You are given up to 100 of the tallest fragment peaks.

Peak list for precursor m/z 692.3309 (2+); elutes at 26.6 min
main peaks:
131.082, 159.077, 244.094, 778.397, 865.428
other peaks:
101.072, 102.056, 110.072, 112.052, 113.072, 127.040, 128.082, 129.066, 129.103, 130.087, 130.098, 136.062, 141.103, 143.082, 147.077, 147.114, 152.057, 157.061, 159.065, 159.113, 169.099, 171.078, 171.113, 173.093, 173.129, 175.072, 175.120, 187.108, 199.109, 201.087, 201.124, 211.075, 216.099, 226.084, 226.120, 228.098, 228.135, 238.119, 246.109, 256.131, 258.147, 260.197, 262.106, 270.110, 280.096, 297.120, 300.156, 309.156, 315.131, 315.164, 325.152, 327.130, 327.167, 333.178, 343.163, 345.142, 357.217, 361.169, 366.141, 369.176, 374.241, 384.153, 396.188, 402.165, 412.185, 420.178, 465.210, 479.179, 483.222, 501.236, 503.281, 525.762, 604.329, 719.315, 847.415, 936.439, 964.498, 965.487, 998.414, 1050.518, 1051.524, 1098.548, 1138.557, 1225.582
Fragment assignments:
  147.114 y1
  260.197 y2
  374.241 y3
  503.281 y4
  604.329 y5
  778.397 y7
  865.428 y8
  964.498 y9
  1051.524 y10
  1138.557 y11
  1225.582 y12
  159.077 b2
  246.109 b3
  420.178 b5
  129.103 y1-H2O
  130.087 y1-NH3
  357.217 y3-NH3
  847.415 y8-H2O
  228.098 b3-H2O
  315.131 b4-H2O
  402.165 b5-H2O
  501.236 b6-H2O
  131.082 a2
  147.077 int SS-CO
  157.061 int SS-H2O
  159.113 int SV-CO
  169.099 int SV-H2O
  175.072 int SS
  187.108 int SV
  216.099 int EN-CO
  226.084 int EN-H2O
  228.135 int NL
  244.094 int EN
  262.106 int SSS
  327.130 int TEN-H2O
  345.142 int TEN
  102.056 imm. E
Sequences that fit:
* SASSSVSSSTENLK	99%
Modified residues: none
Chemical formula: C54H94N16O26
Calculated monoisotopic mass: 1382.6525 Da
Intensity explained: 70%
Bond coverage: 11 of 13
Order taken from the database: S1-A2

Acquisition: The origin of the sample is Drosophila melanogaster. Proteins were subjected to digestion with trypsin. Spectra were acquired by HCD fragmentation; the instrument was Q Exactive.